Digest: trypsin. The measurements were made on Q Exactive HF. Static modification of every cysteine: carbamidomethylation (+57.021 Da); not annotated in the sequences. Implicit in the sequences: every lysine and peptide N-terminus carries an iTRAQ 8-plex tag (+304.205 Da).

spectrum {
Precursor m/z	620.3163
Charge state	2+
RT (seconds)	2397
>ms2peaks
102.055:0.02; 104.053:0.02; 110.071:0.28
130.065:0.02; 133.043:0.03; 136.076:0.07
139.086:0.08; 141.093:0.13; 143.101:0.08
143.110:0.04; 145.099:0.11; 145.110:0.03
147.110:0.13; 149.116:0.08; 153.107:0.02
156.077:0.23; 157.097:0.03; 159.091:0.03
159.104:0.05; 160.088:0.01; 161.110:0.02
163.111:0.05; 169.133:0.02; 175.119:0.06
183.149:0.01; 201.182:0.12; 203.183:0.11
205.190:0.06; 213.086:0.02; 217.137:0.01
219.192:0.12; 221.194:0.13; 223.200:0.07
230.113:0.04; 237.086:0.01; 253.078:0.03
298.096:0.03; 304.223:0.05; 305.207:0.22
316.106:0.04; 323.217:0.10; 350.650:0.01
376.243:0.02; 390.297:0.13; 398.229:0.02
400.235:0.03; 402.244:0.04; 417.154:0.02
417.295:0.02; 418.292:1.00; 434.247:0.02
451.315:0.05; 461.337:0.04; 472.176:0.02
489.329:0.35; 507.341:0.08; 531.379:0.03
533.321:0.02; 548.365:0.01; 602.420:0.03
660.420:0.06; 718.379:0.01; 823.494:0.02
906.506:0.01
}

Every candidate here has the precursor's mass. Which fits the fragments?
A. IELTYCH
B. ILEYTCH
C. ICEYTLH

ILEYTCH, listed as B. Matches (b and y ions) = 4 for A, 7 for B and 2 for C.

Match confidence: 99%
Peak labels: imm E (102.055), imm H (110.071), imm C(cam) (133.043), imm Y (136.076), y1 (156.077), y2-H2O (298.096), y2 (316.106), a1 (390.297), y3 (417.154), b1 (418.292), b2 (531.379), b3 (660.420), b4 (823.494)